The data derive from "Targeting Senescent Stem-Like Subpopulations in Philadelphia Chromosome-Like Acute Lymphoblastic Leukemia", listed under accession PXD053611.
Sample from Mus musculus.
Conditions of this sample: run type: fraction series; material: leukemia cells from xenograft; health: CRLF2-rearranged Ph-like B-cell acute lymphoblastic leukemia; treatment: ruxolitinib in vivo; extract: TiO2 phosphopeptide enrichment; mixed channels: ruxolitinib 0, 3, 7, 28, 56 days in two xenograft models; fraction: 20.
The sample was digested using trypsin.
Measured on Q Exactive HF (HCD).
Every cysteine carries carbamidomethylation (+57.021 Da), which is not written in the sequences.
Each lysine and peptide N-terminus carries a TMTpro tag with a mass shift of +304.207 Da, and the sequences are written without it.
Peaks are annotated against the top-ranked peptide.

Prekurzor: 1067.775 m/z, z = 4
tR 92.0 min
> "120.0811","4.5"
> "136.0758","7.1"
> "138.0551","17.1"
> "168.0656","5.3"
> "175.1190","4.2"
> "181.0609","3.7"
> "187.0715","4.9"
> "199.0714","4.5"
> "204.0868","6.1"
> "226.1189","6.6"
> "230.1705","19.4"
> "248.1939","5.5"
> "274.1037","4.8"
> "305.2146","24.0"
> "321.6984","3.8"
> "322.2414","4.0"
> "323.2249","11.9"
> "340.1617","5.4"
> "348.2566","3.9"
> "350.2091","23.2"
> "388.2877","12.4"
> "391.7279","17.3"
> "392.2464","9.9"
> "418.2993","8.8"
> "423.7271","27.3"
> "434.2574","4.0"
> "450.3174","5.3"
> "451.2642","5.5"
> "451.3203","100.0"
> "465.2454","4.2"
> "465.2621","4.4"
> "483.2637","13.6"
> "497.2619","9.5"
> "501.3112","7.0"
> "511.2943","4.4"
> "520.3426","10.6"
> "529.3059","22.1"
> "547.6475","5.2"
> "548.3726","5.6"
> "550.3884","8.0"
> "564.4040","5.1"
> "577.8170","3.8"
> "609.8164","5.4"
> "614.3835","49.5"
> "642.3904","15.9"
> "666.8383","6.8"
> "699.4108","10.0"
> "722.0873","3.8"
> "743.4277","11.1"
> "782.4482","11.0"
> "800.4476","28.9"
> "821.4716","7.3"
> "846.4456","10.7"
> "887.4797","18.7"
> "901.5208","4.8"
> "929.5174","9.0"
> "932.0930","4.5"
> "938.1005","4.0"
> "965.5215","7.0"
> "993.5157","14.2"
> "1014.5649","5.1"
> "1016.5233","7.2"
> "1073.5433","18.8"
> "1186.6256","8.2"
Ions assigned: 120.0811 [immonium F] | 136.0758 [immonium Y] | 187.0715 [internal-GE] | 226.1189 [internal-PQ] | 274.1037 [internal-GES] | 305.2146 [intact tag] | 321.6984 [b3++] | 340.1617 [internal-PQN] | 350.2091 [b4++] | 392.2464 [b1] | 423.7271 [b5++] | 451.3203 [y1] | 497.2619 [b6++] | 501.3112 [a2] | 511.2943 [b2-H2O] | 529.3059 [b2] | 609.8164 [b8++] | 614.3835 [y2] | 642.3904 [b3] | 666.8383 [b9++] | 699.4108 [b4] | 743.4277 [y3] | 782.4482 [b5-CH4SO] | 800.4476 [y4] | 846.4456 [b5] | 887.4797 [y5] | 929.5174 [b6-CH4SO] | 965.5215 [a6] | 993.5157 [b6] | 1016.5233 [y6] | 1073.5433 [y7] | 1186.6256 [y8]
Suggested sequence: SHLGM[+15.9949]FPQNSTSEANRDTETGTEASILGESGEYK
Conf.: fairly confident
Runners-up: nothing close
Modified residues: oxidation on M5
Molecular formula: C167[13C]14H285N45[15N]4O67S
Theoretical neutral mass: 4267.0472 Da
Intensity explained: 68%
Bond coverage: 16 of 33
Protein match: Peptidyl-tRNA hydrolase 2, mitochondrial (Ptrh2, Q8R2Y8)
Neutral mass: 4267.071 Da
Order not shown by the fragments: P7-Q8, S10-I26